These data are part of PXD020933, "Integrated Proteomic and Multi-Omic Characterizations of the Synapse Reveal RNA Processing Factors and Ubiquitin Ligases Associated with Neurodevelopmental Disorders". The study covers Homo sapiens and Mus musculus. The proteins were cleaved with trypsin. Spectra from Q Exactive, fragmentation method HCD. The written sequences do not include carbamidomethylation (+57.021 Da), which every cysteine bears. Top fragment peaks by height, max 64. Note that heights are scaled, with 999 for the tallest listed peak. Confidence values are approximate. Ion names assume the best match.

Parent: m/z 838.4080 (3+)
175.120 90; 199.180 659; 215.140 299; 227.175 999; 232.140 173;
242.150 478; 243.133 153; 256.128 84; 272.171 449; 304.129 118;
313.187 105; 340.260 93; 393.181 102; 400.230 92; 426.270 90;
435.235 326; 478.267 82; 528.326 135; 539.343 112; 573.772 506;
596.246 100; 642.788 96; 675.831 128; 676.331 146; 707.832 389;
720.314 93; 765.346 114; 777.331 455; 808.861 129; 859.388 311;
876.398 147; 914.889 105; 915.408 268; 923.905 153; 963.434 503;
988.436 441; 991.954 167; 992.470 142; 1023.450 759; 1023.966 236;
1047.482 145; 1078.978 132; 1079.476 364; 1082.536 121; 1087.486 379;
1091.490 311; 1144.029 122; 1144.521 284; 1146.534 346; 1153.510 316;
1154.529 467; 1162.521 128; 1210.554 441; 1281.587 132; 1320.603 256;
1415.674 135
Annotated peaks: 175.120 -> y1; 272.171 -> y2; 400.230 -> y3; 528.326 -> y4; 1146.534 -> y9; 573.772 -> y9^2; 707.832 -> y12^2; 765.346 -> y13^2; 808.861 -> y14^2; 859.388 -> y15^2; 1023.450 -> y18^2; 1087.486 -> y19^2; 1144.029 -> y20^2; 227.175 -> b2; 340.260 -> b3; 675.831 -> y12-64^2; 1078.978 -> y19-17^2; 1082.536 -> b10-17; 199.180 -> a2; 242.150 -> internal IQ; 313.187 -> internal IQA; 426.270 -> internal LIQA; 676.331 -> y12-64^2 iso1; 1144.521 -> y20^2 iso1
Best hit: LLIQAEQTSDGPNPCDM(+15.99)VKQPR, probability 99%
Mass error: -1.1 ppm; Bond coverage: 12 of 21; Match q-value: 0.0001; From protein: Voltage-dependent calcium channel subunit alpha-2/delta-1 (CACNA2D1, P54289); Order not fixed by the main ion series: A5-Q7, G11-N13, P14-V18